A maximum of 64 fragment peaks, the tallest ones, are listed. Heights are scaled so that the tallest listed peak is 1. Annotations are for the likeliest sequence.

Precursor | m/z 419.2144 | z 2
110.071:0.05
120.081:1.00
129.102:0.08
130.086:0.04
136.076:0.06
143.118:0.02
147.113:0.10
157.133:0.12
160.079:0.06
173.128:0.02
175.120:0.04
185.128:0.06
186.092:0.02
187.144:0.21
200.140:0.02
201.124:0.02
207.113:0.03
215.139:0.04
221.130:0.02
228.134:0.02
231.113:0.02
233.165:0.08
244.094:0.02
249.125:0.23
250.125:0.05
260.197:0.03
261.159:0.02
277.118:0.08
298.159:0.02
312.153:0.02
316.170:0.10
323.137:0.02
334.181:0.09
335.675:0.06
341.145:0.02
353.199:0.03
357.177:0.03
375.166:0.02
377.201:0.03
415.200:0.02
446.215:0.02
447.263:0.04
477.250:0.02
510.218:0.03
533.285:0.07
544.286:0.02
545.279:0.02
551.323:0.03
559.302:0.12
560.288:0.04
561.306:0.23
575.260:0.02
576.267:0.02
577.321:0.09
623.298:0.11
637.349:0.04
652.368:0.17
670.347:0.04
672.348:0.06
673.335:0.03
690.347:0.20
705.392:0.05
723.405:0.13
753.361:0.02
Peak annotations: 120.081 -> imm(F), 175.120 -> y1, 249.125 -> a2, 277.118 -> b2, 447.263 -> y4, 544.286 -> y5-NH3, 561.306 -> y5, 576.267 -> b5, 672.348 -> y6-H2O, 673.335 -> y6-NH3, 690.347 -> y6
ID: FENGKSR
Confidence in the match: 98%
Modifications: none
Molecular formula: C35H56N12O12
Calculated monoisotopic mass: 836.4141 Da
Cleavages seen: 5 of 6
Protein: Procollagen-lysine,2-oxoglutarate 5-dioxygenase 2 (Plod2, Q9R0B9)

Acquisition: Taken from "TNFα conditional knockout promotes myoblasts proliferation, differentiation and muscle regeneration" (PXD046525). organism=Mus musculus. Recorded for this sample: material: primary myoblasts; genotype: floxed control (Tnf flox); time: 2 days differentiation; extract: cytoplasmic protein fraction. The proteins had been digested by trypsin. Note that the data were acquired on Orbitrap Exploris 480 with HCD fragmentation.